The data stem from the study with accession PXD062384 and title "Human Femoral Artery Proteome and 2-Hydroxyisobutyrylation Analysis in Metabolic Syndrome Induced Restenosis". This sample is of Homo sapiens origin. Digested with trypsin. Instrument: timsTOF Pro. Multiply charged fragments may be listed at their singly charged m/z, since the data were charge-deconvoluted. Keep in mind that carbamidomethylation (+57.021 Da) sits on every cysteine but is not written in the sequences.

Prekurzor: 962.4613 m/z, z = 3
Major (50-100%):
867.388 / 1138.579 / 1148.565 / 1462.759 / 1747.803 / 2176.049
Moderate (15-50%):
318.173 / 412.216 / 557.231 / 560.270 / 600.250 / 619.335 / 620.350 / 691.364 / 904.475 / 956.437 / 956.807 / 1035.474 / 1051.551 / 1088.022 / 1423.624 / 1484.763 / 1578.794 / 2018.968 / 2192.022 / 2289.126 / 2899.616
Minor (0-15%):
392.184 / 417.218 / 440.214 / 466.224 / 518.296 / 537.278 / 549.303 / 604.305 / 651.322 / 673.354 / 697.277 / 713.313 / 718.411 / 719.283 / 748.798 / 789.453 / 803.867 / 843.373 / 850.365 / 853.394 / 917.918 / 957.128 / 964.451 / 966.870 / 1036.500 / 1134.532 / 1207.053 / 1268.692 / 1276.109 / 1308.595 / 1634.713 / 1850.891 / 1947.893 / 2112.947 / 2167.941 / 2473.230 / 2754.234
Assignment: LPNPDNSEPALCDPNLSFDAVTTVGNK
Reliability: very strong
Modified residues: only the fixed ones
Theoretical neutral mass: 2884.3549 Da
Precursor error: +2.5 ppm
Share of listed intensity explained: 54%
From protein: Macrophage metalloelastase (MMP12, P39900)
Location: 271-297
Protein's organism: Homo sapiens
Precursor neutral mass: 2884.362 Da
Residues whose order the peaks leave open: L1-N6, S7-E8, P14-N15, T23-V24, G25-K27
What each peak is:
318.173: y3
440.214: int(DPNL)
518.296: y5
619.335: y6
651.322: b6
718.411: y7
789.453: y8
850.365: b8-NH3
867.388: b8
904.475: y9
964.451: b9
1035.474: b10
1051.551: y10
1138.579: y11
1148.565: b11
1308.595: b12
1423.624: b13
1462.759: y14
1634.713: b15
1747.803: b16
1850.891: y17
2018.968: y19
2167.941: b20
2754.234: y26-H2O